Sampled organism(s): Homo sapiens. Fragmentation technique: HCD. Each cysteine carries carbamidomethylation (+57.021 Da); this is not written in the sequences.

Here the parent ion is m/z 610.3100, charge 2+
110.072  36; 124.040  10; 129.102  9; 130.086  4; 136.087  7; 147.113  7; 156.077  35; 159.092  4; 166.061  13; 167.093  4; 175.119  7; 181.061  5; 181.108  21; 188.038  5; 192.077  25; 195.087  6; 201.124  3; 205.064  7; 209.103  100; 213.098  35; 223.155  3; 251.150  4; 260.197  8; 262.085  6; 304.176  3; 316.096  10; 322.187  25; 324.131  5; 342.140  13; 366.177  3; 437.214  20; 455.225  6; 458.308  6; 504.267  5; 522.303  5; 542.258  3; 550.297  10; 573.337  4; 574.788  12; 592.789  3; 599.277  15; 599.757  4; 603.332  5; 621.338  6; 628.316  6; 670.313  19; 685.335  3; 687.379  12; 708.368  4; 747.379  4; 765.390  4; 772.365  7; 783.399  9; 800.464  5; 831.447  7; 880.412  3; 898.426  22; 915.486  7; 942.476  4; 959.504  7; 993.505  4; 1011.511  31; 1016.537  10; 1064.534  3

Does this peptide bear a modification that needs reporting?
Negative.

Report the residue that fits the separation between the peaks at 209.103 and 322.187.
Peak-to-peak difference 113.084; matches leucine or isoleucine (L/I), residue mass 113.084.

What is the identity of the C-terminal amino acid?
Histidine, H.

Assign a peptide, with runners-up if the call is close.
AHLDIAGSLEGH, 90%

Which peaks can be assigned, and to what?
y1 (156.077) | y2 (213.098) | y3 (342.140) | y4 (455.225) | y5 (542.258) | y6 (599.277) | y7 (670.313) | y8 (783.399) | y9 (898.426) | y10 (1011.511) | y11^2 (574.788) | b2 (209.103) | b3 (322.187) | b4 (437.214) | b5 (550.297) | b6 (621.338) | b8 (765.390) | b11 (1064.534) | y2-18 (195.087) | y3-18 (324.131) | y9-18 (880.412) | y10-18 (993.505) | b3-18 (304.176) | b8-18 (747.379) | a2 (181.108) | a5 (522.303) | internal-SL (201.124) | internal-HL-28 (223.155) | internal-HL (251.150) | internal-HLD (366.177) | imm(H) (110.072)

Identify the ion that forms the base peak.
The ion b2 accounts for m/z 209.103: the first 2 residues (AH), charge 1+.

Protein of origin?
Apolipoprotein B-100 (APOB, P04114), residues 3657 to 3668.